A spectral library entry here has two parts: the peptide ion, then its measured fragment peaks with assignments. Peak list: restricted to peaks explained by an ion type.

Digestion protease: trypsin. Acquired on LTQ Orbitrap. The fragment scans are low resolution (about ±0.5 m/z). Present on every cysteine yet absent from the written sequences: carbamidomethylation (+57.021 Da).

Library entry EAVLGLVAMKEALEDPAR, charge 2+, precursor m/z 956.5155
343.1 (I=993)(y(3)) 458.3 (I=330)(y(4)) 587.1 (I=195)(y(5)) 700.3 (I=172)(y(6)) 750.7 (I=172)(y(14)²⁺) 753.2 (I=171)(b(8)) 771.3 (I=292)(y(7)) 884.2 (I=213)(b(9)) 900.3 (I=503)(y(8)) 901.5 (I=226)(y(8) isotope)
947.3 (I=677)(precursor-H2O²⁺) 1028.4 (I=419)(y(9)) 1029.4 (I=154)(y(9) isotope) 1159.3 (I=300)(y(10)) 1160.4 (I=260)(y(10) isotope) 1212.3 (I=154)(b(12) or y(11)-H2O) 1230.4 (I=503)(y(11)) 1231.4 (I=325)(y(11) isotope) 1329.5 (I=204)(y(12)) 1330.4 (I=196)(y(12) isotope)
1454.4 (I=230)(b(14)) 1455.5 (I=208)(b(14) isotope) 1569.4 (I=999)(b(15)) 1570.5 (I=702)(b(15) isotope)
Conf.: firm

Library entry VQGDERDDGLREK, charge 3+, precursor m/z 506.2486
227.9 (I=35)(b(2)) 301.8 (I=69)(y(5)²⁺) 359.4 (I=60)(y(6)²⁺) 473.4 (I=61)(y(12)³⁺) 494.9 (I=371)(y(8)²⁺) 559.2 (I=137)(y(9)²⁺) 636.3 (I=67)(y(11)-H2O²⁺) 645.5 (I=999)(y(11)²⁺) 686.0 (I=40)(b(12)²⁺) 709.3 (I=72)(y(12)²⁺)
800.2 (I=26)(b(7)) 801.4 (I=13)(b(7) isotope) 915.2 (I=20)(b(8))
Conf.: firm

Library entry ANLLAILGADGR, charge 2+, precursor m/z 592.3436
232.1 (I=82)(y(2)) 299.1 (I=38)(b(3)) 347.2 (I=125)(y(3)) 411.9 (I=40)(b(4)) 418.2 (I=226)(y(4)) 457.1 (I=35)(y(5)-H2O) 466.1 (I=99)(b(5)-NH3) 475.1 (I=999)(y(5)) 476.2 (I=181)(y(5) isotope) 483.0 (I=86)(b(5))
484.0 (I=29)(b(5) isotope) 579.3 (I=59)(b(6)-NH3) 583.5 (I=249)(precursor-H2O²⁺) 692.2 (I=513)(b(7)-NH3) 693.2 (I=190)(b(7)-NH3 isotope) 701.4 (I=145)(y(7)) 702.5 (I=54)(y(7) isotope) 709.2 (I=415)(b(7)) 710.2 (I=104)(b(7) isotope) 749.2 (I=86)(b(8)-NH3)
766.1 (I=155)(b(8)) 767.3 (I=66)(b(8) isotope) 772.3 (I=148)(y(8)) 820.3 (I=38)(b(9)-NH3) 837.2 (I=120)(b(9)) 838.2 (I=45)(b(9) isotope) 885.3 (I=57)(y(9))
Conf.: firm

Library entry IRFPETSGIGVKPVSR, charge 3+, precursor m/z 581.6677
253.1 (I=67)(b(2)-NH3) 371.6 (I=121)(y(7)²⁺) 428.3 (I=78)(y(8)²⁺) 435.9 (I=70)(b(8)-H2O²⁺) 457.0 (I=74)(y(9)²⁺) 458.2 (I=999)(y(4)) 459.2 (I=245)(y(4) isotope) 500.4 (I=72)(y(10)²⁺) 530.0 (I=138)(b(10)²⁺) 550.7 (I=102)(y(11)²⁺)
570.2 (I=152)(b(11)-H2O²⁺) 575.8 (I=137)(precursor-H2O³⁺) 643.2 (I=108)(b(5) or b(12)²⁺) 664.0 (I=125)(y(13)²⁺) 685.3 (I=115)(y(6)) 737.3 (I=200)(y(14)²⁺) 742.5 (I=397)(y(7)) 743.4 (I=143)(y(7) isotope) 888.3 (I=278)(b(8)) 889.3 (I=158)(b(8) isotope)
1001.3 (I=174)(b(9)) 1002.3 (I=101)(b(9) isotope) 1058.4 (I=172)(b(10)) 1059.4 (I=91)(b(10) isotope) 1157.4 (I=303)(b(11)) 1158.5 (I=185)(b(11) isotope)
Conf.: firm

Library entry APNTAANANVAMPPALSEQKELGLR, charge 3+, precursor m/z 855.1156
455.1 (I=158)(b(5)) 623.2 (I=125)(b(7)-NH3) 719.3 (I=999)(y(13)²⁺) 820.2 (I=730)(y(15)²⁺) 831.5 (I=277)(y(24)³⁺) 870.0 (I=167)(y(16)²⁺) 927.1 (I=477)(y(17)²⁺) 962.3 (I=270)(y(18)²⁺) 1054.8 (I=459)(y(20)²⁺) 1090.7 (I=337)(y(21)²⁺)
1108.5 (I=150)(b(12)-H2O) 1141.4 (I=181)(y(22)²⁺) 1198.3 (I=199)(y(23)²⁺)
Conf.: firm

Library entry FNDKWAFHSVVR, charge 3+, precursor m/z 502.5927
261.9 (I=139)(b(2)) 373.1 (I=315)(y(3) or y(6)²⁺) 377.0 (I=128)(b(3)) 453.8 (I=384)(y(11)³⁺) 460.3 (I=769)(y(4)) 461.3 (I=204)(y(4) isotope) 496.6 (I=999)(precursor-H2O³⁺) 523.7 (I=321)(b(8)²⁺) 565.4 (I=361)(y(9)²⁺) 567.3 (I=162)(b(9)²⁺)
597.3 (I=276)(y(5)) 623.0 (I=749)(y(10)²⁺) 666.7 (I=108)(b(11)²⁺) 679.8 (I=180)(y(11)²⁺) 909.3 (I=154)(b(7))
Conf.: firm